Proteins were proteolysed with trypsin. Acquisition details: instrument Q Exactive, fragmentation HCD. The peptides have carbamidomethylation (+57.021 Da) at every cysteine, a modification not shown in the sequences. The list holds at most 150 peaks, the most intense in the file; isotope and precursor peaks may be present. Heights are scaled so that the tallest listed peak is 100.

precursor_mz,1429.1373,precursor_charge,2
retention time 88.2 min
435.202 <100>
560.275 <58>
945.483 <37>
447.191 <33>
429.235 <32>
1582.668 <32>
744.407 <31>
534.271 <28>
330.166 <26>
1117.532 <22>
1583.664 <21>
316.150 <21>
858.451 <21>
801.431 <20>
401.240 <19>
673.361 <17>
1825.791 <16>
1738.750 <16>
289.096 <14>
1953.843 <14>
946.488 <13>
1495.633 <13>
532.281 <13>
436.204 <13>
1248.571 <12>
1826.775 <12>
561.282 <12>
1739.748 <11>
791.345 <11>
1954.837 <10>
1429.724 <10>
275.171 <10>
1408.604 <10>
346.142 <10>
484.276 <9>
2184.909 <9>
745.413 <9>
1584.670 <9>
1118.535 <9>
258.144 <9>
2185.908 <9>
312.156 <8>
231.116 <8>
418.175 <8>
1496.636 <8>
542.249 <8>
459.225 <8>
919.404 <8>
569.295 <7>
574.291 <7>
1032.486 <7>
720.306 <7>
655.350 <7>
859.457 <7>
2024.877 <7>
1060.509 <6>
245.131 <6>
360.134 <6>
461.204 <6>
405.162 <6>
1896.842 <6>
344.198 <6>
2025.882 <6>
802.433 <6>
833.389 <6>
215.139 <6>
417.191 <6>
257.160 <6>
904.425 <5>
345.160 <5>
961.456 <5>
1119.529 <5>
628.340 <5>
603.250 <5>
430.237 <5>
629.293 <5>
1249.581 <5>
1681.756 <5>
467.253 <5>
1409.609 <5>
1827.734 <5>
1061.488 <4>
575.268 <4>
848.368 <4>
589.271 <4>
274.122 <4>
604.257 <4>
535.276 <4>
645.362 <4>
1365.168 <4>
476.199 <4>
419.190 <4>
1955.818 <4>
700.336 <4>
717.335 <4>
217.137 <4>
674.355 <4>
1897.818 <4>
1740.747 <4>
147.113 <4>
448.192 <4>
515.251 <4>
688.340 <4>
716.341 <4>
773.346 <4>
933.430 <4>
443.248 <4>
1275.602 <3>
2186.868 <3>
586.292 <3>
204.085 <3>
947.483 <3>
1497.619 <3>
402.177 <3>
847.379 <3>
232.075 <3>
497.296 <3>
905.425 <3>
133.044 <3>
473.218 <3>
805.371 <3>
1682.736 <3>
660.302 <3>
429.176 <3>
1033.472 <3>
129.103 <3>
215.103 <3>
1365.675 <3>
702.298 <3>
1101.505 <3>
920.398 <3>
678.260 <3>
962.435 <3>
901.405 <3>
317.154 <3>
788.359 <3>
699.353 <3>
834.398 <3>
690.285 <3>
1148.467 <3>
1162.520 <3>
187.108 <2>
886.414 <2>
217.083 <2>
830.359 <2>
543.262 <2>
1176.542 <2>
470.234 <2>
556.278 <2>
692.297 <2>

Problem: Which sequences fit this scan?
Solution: ITDVMICAGASGVSSCMGDSGGPLVCQK
Assignment confidence: 0.99

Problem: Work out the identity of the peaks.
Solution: 147.113: y1 | 275.171: y2 | 435.202: y3 | 534.271: y4 | 744.407: y6 | 801.431: y7 | 858.451: y8 | 945.483: y9 | 1060.509: y10 | 1117.532: y11 | 1248.571: y12 | 1408.604: y13 | 1495.633: y14 | 1582.668: y15 | 1738.750: y17 | 1825.791: y18 | 1896.842: y19 | 1953.843: y20 | 2024.877: y21 | 2184.909: y22 | 215.139: b2 | 330.166: b3 | 429.235: b4 | 560.275: b5 | 673.361: b6 | 833.389: b7 | 904.425: b8 | 961.456: b9 | 1032.486: b10 | 1176.542: b12 | 1275.602: b13 | 129.103: y1-H2O | 257.160: y2-H2O | 258.144: y2-NH3 | 417.191: y3-H2O | 418.175: y3-NH3 | 312.156: b3-H2O | 655.350: b6-H2O | 886.414: b8-H2O | 1101.505: b11-H2O | 401.240: a4 | 532.281: a5 | 645.362: a6 | 187.108: int VS | 215.103: int DV | 217.083: int TD | 217.137: int MI-CO | 231.116: int VM | 232.075: int CA | 245.131: int MI | 274.122: int IC | 289.096: int CQ | 316.150: int TDV | 344.198: int VMI | 345.160: int ICA | 346.142: int DVM | 360.134: int CAGA | 402.177: int ICAG | 405.162: int MIC | 447.191: int TDVM | 459.225: int DVMI | 476.199: int MICA | 133.044: imm. C(cam) | 317.154: int TDV 13C | 430.237: b4 13C | 436.204: y3 13C | 448.192: int TDVM 13C | 535.276: y4 13C | 561.282: b5 13C | 745.413: y6 13C | 802.433: y7 13C | 834.398: b7 13C | 859.457: y8 13C | 905.425: b8 13C | 946.488: y9 13C | 947.483: y9 13C2 | 1118.535: y11 13C | 1119.529: y11 13C2 | 1249.581: y12 13C | 1409.609: y13 13C | 1496.636: y14 13C | 1583.664: y15 13C | 1584.670: y15 13C2 | 1739.748: y17 13C | 1740.747: y17 13C2 | 1954.837: y20 13C | 2025.882: y21 13C | 2185.908: y22 13C

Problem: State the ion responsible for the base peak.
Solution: Ion: y3. m/z: 435.202. Corresponds to the last 3 residues (CQK), charge 1+.

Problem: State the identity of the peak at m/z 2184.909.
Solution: m/z 2184.909 = y22; the last 22 residues (CAGASGVSSCMGDSGGPLVCQK), charge 1+.

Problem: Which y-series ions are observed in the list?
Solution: y1, y2, y3, y4, y6, y7, y8, y9, y10, y11, y12, y13, y14, y15, y17, y18, y19, y20, y21 and y22.